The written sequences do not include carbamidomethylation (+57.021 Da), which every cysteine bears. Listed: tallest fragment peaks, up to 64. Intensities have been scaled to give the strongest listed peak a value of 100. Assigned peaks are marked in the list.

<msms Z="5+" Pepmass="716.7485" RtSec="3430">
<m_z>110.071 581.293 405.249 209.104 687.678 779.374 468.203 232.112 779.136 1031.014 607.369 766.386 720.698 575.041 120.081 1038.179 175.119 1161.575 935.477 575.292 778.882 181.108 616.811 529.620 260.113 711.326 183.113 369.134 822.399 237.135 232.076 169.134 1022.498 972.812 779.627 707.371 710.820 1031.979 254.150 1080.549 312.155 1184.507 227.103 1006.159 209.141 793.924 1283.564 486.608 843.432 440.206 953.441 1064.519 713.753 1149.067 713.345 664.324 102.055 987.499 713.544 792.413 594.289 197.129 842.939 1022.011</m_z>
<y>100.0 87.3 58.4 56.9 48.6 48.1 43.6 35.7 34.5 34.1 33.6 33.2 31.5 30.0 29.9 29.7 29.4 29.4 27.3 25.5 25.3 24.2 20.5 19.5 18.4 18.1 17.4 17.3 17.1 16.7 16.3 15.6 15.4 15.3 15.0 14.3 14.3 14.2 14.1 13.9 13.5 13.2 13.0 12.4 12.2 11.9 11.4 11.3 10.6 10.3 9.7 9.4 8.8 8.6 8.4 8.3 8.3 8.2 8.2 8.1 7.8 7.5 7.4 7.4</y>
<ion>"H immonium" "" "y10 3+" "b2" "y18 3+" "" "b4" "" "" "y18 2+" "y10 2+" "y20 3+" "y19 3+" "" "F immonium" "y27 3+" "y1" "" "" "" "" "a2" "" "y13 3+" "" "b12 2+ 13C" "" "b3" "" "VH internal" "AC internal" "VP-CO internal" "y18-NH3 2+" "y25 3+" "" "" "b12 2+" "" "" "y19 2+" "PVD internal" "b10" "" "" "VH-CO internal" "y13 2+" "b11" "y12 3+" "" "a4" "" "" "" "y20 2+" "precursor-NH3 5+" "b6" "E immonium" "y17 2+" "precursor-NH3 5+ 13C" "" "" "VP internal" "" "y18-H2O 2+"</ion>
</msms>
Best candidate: HACVPVDFEEVHVSSNADEEDIRNAIMAIRR
Confidence: 90%
Other possibilities: none found
Molecular formula: C150H239N47O51S2
Mass error: +1.9 ppm
Intensity explained: 61%
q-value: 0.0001
Protein: Isocitrate dehydrogenase [NAD] subunit gamma 1, mitochondrial (Idh3g, P70404)
Species: Mus musculus
Precursor neutral mass: 3578.706 Da
Order not shown by the fragments: H1-A2, P5-V6, D7-E10, S15-D18, E20-D21, I22-R30
Probable second peptide in the scan: LSAPELDIDANFK/2 at m/z 716.87, with y5 = 594.289; y6 = 707.371; y7 = 822.399; y10 = 1161.575

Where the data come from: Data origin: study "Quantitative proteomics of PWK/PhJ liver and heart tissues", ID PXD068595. Source species: Mus musculus. The proteins were cleaved with trypsin. For these measurements the instrument was Orbitrap Exploris 480 and fragmentation was done by HCD.